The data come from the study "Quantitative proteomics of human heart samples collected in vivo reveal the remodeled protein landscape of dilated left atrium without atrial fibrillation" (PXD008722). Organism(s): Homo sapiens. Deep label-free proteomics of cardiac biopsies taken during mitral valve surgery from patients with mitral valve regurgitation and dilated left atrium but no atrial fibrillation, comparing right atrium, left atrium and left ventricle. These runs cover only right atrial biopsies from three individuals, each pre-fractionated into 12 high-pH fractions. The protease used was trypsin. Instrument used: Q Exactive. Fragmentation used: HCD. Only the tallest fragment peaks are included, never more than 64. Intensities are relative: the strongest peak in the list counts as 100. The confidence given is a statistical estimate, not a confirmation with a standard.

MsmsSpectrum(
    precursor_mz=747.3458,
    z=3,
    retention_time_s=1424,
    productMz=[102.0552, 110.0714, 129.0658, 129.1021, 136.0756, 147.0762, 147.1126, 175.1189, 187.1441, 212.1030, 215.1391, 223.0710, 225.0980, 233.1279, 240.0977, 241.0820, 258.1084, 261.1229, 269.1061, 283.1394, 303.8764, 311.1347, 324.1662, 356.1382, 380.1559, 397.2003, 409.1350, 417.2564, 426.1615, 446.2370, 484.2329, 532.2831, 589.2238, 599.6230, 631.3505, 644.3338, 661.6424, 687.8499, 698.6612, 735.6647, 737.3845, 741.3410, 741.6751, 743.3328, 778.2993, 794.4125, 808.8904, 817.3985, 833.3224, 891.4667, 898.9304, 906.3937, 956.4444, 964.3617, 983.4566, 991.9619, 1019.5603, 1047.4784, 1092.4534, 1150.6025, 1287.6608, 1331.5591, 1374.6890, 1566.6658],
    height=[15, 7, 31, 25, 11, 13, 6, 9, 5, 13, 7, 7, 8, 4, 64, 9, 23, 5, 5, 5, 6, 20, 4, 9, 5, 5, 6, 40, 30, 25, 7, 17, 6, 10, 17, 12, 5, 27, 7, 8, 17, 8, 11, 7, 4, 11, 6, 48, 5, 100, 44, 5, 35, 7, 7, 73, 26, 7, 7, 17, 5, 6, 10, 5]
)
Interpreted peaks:
ion	m/z
a1	102.0552
imm. H	110.0714
imm. Y	136.0756
y1	175.1189
int SH	225.0980
int PY-CO	233.1279
b2-H2O	240.0977
b2-NH3	241.0820
b2	258.1084
int PY	261.1229
int HM	269.1061
b3-H2O	311.1347
int VSH	324.1662
int SHM	356.1382
int HMK	397.2003
y4	417.2564
b4-H2O	426.1615
y8++	446.2370
int SHMK	484.2329
y5	532.2831
b5-H2O	589.2238
y6	631.3505
y11++	644.3338
y17+++	661.6424
y12++	687.8499
y13++	737.3845
precursor-H2O+++	741.3410
precursor-NH3+++	741.6751
y7	794.4125
y14-NH3++	808.8904
y14++	817.3985
y8	891.4667
y15++	898.9304
y16++	956.4444
y17-NH3++	983.4566
y17++	991.9619
y9	1019.5603
y18-NH3++	1047.4784
y10	1150.6025
y11	1287.6608
b11-H2O	1331.5591
y12	1374.6890
First choice: EQADYC(cam)VSHMKPYVDGKGR - almost certain
Formula: C95H146N28O31S2; Calculated monoisotopic mass: 2239.0150 Da; Precursor error: +0.2 ppm; Intensity explained: 81%; Source protein: Spectrin alpha chain, non-erythrocytic 1 (SPTAN1, Q13813); Organism: Homo sapiens